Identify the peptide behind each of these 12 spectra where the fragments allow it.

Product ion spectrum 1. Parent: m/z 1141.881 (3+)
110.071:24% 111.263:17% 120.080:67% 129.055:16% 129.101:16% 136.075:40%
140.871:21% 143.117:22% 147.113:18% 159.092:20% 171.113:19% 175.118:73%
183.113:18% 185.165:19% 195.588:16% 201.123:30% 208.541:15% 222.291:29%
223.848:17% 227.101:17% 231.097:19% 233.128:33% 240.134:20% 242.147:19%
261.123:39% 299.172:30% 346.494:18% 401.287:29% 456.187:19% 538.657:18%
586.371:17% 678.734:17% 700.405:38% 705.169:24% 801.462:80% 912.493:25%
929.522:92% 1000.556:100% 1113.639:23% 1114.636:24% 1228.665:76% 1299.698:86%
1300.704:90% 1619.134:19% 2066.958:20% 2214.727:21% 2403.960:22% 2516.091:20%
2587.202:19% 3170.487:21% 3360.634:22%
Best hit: WDATEPEPGTFTFTEGDQIADLAQTNGQLLR isolated at M+2
P(correct): 85%
Species: Ceriporiopsis subvermispora
Fragment matches:
120.080 → imm(F)
159.092 → imm(W)
175.118 → y_1+
227.101 → internal EP
231.097 → internal TE
299.172 → internal GQL
401.287 → y_3+
456.187 → b_4-H2O+
586.371 → y_5+
700.405 → y_6+
801.462 → y_7+
912.493 → y_8-NH3+
929.522 → y_8+
1000.556 → y_9+
1113.639 → y_10+
1114.636 → y_10+ isotope
1228.665 → y_11+
1299.698 → y_12+
1300.704 → y_12+ isotope

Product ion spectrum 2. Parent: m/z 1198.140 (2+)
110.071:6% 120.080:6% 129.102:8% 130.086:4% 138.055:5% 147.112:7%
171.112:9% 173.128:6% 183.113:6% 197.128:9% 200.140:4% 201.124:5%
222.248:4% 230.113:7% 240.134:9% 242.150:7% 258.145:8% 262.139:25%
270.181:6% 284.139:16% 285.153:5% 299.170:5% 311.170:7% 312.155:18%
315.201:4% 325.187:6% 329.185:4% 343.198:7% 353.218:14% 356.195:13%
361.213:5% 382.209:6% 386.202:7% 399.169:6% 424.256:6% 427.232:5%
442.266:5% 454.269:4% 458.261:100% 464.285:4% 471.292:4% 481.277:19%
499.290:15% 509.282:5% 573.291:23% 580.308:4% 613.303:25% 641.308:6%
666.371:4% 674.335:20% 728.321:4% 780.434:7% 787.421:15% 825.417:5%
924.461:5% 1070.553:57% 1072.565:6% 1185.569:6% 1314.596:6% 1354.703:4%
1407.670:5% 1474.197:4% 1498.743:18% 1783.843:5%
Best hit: IGVTAGLNAVALEDPWLTDPVDK isolated at M+1
P(correct): 95%
Species: Ceriporiopsis subvermispora
Fragment matches:
129.102 → y_1-H2O+
130.086 → y_1-NH3+
147.112 → y_1+
171.112 → b_2+
173.128 → internal VT-CO
183.113 → internal VT-H2O
197.128 → internal PV
201.124 → internal VT
230.113 → internal TAG
240.134 → internal GVT-H2O
242.150 → internal AGL
258.145 → internal GVT
262.139 → y_2+
270.181 → b_3+
284.139 → internal PW
299.170 → internal LNA
312.155 → internal DPV
329.185 → internal GVTA
343.198 → y_3-H2O+
353.218 → b_4-H2O+
356.195 → internal AGLN
361.213 → y_3+
399.169 → internal DPW
424.256 → b_5-H2O+
442.266 → b_5+
458.261 → y_4+
471.292 → a_6+
481.277 → b_6-H2O+
499.290 → b_6+
573.291 → y_5+
613.303 → internal PWLTD
674.335 → y_6+
780.434 → b_9-NH3+
787.421 → y_7+
1070.553 → y_9+
1185.569 → y_10+
1498.743 → y_13+

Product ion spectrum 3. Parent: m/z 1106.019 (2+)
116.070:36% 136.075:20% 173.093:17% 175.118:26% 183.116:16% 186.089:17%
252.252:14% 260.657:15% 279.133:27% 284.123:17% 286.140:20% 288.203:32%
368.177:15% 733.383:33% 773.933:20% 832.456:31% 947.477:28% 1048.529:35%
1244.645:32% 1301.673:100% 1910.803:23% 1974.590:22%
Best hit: ETANYDSQGPVTDVTSQEIR isolated at M+1
P(correct): 85%
Species: Ceriporiopsis subvermispora
Fragment matches:
136.075 → imm(Y)
173.093 → internal TA
175.118 → y_1+
186.089 → internal AN
284.123 → b_3-H2O+
288.203 → y_2+
733.383 → y_6+
832.456 → y_7+
947.477 → y_8+
1048.529 → y_9+
1244.645 → y_11+
1301.673 → y_12+

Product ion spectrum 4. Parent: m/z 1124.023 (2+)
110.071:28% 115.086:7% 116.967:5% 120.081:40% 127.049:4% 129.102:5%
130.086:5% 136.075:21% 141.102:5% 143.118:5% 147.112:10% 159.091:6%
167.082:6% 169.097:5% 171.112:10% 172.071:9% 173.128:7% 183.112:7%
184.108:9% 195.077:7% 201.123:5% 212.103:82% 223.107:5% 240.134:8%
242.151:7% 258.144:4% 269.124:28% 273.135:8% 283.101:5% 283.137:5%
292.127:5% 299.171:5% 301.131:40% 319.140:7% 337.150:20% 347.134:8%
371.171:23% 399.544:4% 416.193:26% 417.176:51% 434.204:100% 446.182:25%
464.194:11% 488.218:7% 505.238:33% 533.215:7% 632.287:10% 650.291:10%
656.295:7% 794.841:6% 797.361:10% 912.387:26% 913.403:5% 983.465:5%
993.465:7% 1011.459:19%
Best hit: HYYSVFDVGNQQVGFAPNGF isolated at M+1
P(correct): 90%
Species: Ceriporiopsis subvermispora
Fragment matches:
110.071 → imm(H)
120.081 → imm(F)
136.075 → imm(Y)
141.102 → internal AP-CO
169.097 → internal AP
172.071 → internal GN
184.108 → internal PN-CO
212.103 → internal PN
223.107 → y_2+
269.124 → internal PNG
273.135 → a_2+
301.131 → b_2+
319.140 → y_3-H2O+
337.150 → y_3+
416.193 → y_4-H2O+
417.176 → y_4-NH3+
434.204 → y_4+
446.182 → b_3-H2O+
464.194 → b_3+
488.218 → y_5-NH3+
505.238 → y_5+
533.215 → b_4-H2O+
632.287 → b_5-H2O+
650.291 → b_5+
797.361 → b_6+
912.387 → b_7+
983.465 → a_8+
1011.459 → b_8+

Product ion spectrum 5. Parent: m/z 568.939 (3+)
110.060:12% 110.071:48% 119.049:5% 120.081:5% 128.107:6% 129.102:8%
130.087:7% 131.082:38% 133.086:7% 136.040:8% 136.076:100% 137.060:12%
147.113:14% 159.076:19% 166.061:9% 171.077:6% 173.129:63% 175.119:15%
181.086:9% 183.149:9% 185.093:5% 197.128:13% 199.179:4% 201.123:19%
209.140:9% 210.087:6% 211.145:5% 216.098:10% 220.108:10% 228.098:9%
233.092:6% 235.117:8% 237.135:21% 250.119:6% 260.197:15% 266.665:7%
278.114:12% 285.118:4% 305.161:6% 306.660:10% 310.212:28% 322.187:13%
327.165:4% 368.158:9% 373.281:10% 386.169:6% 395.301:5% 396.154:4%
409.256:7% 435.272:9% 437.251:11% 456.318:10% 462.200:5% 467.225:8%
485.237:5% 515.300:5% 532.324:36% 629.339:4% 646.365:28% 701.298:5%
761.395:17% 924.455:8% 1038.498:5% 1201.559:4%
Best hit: SAGSTVYNYDNPIFR isolated at M+1
P(correct): 99%
Fragment matches:
120.081 → imm(F)
131.082 → a_2+
136.076 → imm(Y)
159.076 → b_2+
173.129 → internal TV-CO
175.119 → y_1+
183.149 → internal PI-CO
201.123 → internal TV
211.145 → internal PI
216.098 → b_3+
250.119 → internal YN-CO
266.665 → y_4++
278.114 → internal YN
285.118 → b_4-H2O+
305.161 → y_2-NH3+
322.187 → y_2+
386.169 → b_5-H2O+
435.272 → y_3+
485.237 → b_6-H2O+
515.300 → y_4-NH3+
532.324 → y_4+
629.339 → y_5-NH3+
646.365 → y_5+
761.395 → y_6+
924.455 → y_7+
1038.498 → y_8+
1201.559 → y_9+

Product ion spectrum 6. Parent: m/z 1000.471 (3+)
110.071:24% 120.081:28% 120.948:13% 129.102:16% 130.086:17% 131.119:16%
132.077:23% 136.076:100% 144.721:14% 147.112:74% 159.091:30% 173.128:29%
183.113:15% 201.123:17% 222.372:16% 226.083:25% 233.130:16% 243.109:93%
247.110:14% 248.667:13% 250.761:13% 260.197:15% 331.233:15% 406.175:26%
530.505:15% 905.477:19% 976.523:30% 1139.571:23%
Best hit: NQYSSFGGVM[Oxidation]LWDASQAYANGNFAAAIK isolated at M+2
P(correct): 85%
Species: Ceriporiopsis subvermispora
Fragment matches:
120.081 → imm(F)
129.102 → y_1-H2O+
130.086 → y_1-NH3+
136.076 → imm(Y)
147.112 → y_1+
159.091 → imm(W)
226.083 → b_2-NH3+
243.109 → b_2+
247.110 → internal VM[Oxidation]
260.197 → y_2+
331.233 → y_3+
406.175 → b_3+
905.477 → y_9+
976.523 → y_10+
1139.571 → y_11+

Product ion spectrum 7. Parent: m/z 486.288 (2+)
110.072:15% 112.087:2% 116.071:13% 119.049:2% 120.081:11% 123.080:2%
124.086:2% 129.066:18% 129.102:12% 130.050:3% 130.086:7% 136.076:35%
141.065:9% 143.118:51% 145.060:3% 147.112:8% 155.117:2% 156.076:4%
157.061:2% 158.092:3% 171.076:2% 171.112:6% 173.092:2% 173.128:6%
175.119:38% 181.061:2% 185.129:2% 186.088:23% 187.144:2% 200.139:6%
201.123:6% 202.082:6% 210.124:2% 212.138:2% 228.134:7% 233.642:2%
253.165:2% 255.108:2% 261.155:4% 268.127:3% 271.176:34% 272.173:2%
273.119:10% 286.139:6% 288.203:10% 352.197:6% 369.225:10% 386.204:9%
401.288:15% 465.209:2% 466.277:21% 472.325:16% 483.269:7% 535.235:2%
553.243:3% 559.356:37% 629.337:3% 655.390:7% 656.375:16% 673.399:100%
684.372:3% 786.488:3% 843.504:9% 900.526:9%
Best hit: AGGINSAILR
P(correct): 99%
Peptide ends: one end was not made by the enzyme
Fragment matches:
112.087 → imm(R-NH3)
129.066 → b_2+
143.118 → internal GI-CO
158.092 → a_3+
171.112 → internal GI
175.119 → y_1+
185.129 → internal AI
186.088 → b_3+
200.139 → internal IN-CO
202.082 → internal NS
228.134 → internal IN
255.108 → internal NSA-H2O
271.176 → y_2-NH3+
273.119 → internal NSA
288.203 → y_2+
386.204 → internal INSA
401.288 → y_3+
472.325 → y_4+
559.356 → y_5+
655.390 → y_6-H2O+
656.375 → y_6-NH3+
673.399 → y_6+
684.372 → b_8+
786.488 → y_7+
843.504 → y_8+
900.526 → y_9+

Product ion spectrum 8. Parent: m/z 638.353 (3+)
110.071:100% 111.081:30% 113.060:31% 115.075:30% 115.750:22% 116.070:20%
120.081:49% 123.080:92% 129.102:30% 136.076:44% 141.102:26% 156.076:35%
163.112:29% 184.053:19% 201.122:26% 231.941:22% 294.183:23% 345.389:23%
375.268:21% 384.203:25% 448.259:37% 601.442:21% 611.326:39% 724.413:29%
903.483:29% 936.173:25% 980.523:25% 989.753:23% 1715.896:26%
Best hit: VFHLNIPTSELNVGPFK isolated at M+1
P(correct): 90%
Species: Ceriporiopsis subvermispora
Fragment matches:
110.071 → imm(H)
120.081 → imm(F)
129.102 → y_1-H2O+
294.183 → y_2+
384.203 → b_3+
448.259 → y_4+
611.326 → b_5+
724.413 → b_6+
903.483 → y_8+

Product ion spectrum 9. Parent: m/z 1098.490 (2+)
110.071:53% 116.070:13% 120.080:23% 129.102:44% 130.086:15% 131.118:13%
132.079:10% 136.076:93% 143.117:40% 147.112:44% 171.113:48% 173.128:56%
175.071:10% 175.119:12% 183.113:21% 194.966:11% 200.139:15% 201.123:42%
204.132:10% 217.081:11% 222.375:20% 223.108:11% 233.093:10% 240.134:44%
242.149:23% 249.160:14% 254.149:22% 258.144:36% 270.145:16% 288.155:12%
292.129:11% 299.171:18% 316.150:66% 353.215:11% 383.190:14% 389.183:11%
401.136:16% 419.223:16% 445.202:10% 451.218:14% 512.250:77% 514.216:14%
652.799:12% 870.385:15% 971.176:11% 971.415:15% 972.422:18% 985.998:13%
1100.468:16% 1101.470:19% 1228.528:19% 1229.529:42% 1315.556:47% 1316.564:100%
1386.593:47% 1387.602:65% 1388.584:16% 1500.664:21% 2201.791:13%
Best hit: SDLYSELASGAETGWDYSSR isolated at M+2
P(correct): 90%
Species: Ceriporiopsis subvermispora
Fragment matches:
136.076 → imm(Y)
175.071 → a_2+
175.119 → y_1+
288.155 → a_3+
316.150 → b_3+
512.250 → y_4+
870.385 → y_7+
971.415 → y_8+
972.422 → y_8+ isotope
1100.468 → y_9+
1101.470 → y_9+ isotope
1228.528 → y_11+
1229.529 → y_11+ isotope
1315.556 → y_12+
1316.564 → y_12+ isotope
1386.593 → y_13+
1387.602 → y_13+ isotope

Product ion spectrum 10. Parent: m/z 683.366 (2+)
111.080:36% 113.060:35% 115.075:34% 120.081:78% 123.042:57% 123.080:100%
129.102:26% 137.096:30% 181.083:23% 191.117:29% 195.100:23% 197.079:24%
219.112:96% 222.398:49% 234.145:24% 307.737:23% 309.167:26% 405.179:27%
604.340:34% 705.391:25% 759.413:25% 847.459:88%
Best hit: AFADIAATGATTVR isolated at M+1
P(correct): 90%
Species: Ceriporiopsis subvermispora
Fragment matches:
120.081 → imm(F)
191.117 → a_2+
219.112 → b_2+
405.179 → b_4+
604.340 → y_6+
705.391 → y_7+
759.413 → y_8-NH3+
847.459 → y_9+

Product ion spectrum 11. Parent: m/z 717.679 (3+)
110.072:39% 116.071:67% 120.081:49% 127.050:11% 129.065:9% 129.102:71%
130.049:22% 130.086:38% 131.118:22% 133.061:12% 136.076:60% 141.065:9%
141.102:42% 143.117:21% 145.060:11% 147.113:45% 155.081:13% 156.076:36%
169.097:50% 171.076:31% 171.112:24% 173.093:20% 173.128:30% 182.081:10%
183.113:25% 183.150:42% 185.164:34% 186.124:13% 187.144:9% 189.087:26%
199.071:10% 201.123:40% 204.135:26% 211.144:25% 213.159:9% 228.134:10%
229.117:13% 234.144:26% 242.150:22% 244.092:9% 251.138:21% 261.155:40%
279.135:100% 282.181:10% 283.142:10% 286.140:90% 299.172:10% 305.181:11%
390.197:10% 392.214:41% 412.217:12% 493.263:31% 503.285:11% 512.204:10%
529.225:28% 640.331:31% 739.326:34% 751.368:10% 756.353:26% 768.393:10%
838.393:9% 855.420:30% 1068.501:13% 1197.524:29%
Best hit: LGEDNINVVEGNEQFTSASK
P(correct): 75%
Fragment matches:
120.081 → imm(F)
129.102 → y_1-H2O+
130.086 → y_1-NH3+
143.117 → a_2+
147.113 → y_1+
171.112 → b_2+
234.144 → y_2+
286.140 → internal VEG
305.181 → y_3+
392.214 → y_4+
493.263 → y_5+
512.204 → b_5-NH3+
529.225 → b_5+
640.331 → y_6+
739.326 → b_7-NH3+
751.368 → y_7-NH3+
756.353 → b_7+
768.393 → y_7+
838.393 → b_8-NH3+
855.420 → b_8+
1068.501 → y_10+
1197.524 → y_11+

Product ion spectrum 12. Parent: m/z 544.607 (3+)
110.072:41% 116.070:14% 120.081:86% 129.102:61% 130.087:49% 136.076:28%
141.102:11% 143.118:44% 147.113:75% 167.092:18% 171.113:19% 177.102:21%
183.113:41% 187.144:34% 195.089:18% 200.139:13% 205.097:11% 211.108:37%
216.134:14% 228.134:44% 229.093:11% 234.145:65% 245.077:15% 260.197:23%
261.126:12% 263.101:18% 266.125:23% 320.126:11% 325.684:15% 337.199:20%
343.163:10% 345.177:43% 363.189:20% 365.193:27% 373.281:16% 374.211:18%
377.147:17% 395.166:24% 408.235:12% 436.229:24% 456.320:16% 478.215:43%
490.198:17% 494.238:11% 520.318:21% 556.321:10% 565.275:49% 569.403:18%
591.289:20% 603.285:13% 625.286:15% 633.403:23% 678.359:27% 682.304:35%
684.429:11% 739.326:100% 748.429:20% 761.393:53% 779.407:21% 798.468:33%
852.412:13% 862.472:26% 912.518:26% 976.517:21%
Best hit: AVGHAELTLGGFDESK isolated at M+1
P(correct): 99%
Species: Ceriporiopsis subvermispora
Fragment matches:
110.072 → imm(H)
120.081 → imm(F)
129.102 → y_1-H2O+
130.087 → y_1-NH3+
143.118 → a_2+
147.113 → y_1+
167.092 → internal GH-CO
171.113 → b_2+
177.102 → internal GF-CO
195.089 → internal GH
200.139 → a_3+
205.097 → internal GF
216.134 → y_2-H2O+
228.134 → b_3+
234.145 → y_2+
245.077 → internal DE
263.101 → internal FD
266.125 → internal GHA
320.126 → internal GFD
337.199 → a_4+
345.177 → y_3-H2O+
363.189 → y_3+
365.193 → b_4+
377.147 → internal GGFD
395.166 → internal GHAE
408.235 → a_5+
436.229 → b_5+
478.215 → y_4+
565.275 → b_6+
625.286 → y_5+
678.359 → b_7+
682.304 → y_6+
739.326 → y_7+
761.393 → b_8-H2O+
779.407 → b_8+
852.412 → y_8+

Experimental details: The study covers Trametes versicolor and Gelatoporia subvermispora. Protein cleavage by trypsin. The experiment used Q Exactive as its mass spectrometer.